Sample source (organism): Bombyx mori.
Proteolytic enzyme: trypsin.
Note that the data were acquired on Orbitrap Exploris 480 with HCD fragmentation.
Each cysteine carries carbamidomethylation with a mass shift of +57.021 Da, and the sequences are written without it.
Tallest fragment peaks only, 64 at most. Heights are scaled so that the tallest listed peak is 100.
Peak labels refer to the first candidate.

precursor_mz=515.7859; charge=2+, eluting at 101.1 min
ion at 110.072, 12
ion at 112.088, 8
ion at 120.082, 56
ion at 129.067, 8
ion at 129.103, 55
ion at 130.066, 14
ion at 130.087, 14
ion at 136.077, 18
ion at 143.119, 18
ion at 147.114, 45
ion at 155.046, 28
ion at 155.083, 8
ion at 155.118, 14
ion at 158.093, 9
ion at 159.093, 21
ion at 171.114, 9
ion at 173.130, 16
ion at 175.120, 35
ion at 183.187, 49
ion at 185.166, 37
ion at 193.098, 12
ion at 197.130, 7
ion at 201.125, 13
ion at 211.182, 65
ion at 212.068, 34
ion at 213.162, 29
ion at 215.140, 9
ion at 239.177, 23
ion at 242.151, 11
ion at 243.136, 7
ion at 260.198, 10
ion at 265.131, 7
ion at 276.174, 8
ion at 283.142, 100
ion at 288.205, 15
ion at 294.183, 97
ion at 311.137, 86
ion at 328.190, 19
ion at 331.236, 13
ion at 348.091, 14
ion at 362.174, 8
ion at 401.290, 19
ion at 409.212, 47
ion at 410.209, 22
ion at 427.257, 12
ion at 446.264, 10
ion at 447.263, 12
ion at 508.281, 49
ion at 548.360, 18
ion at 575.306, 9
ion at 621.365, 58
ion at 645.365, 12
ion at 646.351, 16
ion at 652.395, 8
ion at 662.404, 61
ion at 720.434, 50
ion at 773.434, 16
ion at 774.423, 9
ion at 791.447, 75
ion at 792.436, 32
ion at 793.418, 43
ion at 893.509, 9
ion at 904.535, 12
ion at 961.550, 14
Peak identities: y1 (147.114), y2 (294.183), y3 (409.212), y4 (508.281), y5 (621.365), y6 (720.434), b2 (155.046), b3 (212.068), b4 (311.137), b5 (410.209), y1-18 (129.103), y1-17 (130.087), y2-18 (276.174), a4 (283.142), int IVD (328.190), int VDF (362.174), int VIVD (427.257), immonium F (120.082)
Proposed sequence: GN(-17.03)GVVIVDFK
P(correct): 70%
Precursor neutral mass: 1029.557 Da